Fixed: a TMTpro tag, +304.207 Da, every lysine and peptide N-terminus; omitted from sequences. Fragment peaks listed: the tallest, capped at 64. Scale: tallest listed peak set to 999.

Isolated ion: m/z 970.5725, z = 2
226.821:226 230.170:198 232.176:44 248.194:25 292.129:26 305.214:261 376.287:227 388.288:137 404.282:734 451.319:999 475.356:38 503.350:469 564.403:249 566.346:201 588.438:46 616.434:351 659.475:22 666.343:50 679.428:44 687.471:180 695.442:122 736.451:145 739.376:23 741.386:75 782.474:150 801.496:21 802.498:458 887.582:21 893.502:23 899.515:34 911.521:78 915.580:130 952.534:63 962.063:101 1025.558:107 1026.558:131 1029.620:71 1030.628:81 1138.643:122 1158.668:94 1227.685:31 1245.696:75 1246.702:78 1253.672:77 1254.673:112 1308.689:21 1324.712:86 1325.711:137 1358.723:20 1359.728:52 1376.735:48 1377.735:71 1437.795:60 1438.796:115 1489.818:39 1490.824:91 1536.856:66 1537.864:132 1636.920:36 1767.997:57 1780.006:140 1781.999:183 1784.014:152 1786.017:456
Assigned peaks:
305.214 → whole tag
376.287 → a1
404.282 → b1
451.319 → y1
475.356 → a2
503.350 → b2
564.403 → y2
588.438 → a3
616.434 → b3
659.475 → a4
687.471 → b4
695.442 → y3
782.474 → y4
802.498 → b5
887.582 → a6
893.502 → y5-H2O
911.521 → y5
915.580 → b6
962.063 → precursor-NH3++
1025.558 → y6
1026.558 → y6 isotope
1029.620 → b7
1030.628 → b7 isotope
1138.643 → y7
1158.668 → b8
1227.685 → b9-H2O
1245.696 → b9
1246.702 → b9 isotope
1253.672 → y8
1254.673 → y8 isotope
1324.712 → y9
1325.711 → y9 isotope
1358.723 → b10-H2O
1376.735 → b10
1377.735 → b10 isotope
1437.795 → y10
1489.818 → b11
1536.856 → y11
Match: VVLADINESMLK, probability 99%
PTMs: only the fixed ones | Formula: C74[13C]14H152N16[15N]4O25S | Backbone bonds with an ion: 11 of 11 | Neutral mass: 1939.130 Da

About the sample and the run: Proteins were proteolysed with trypsin. Instrument: Orbitrap Fusion Lumos.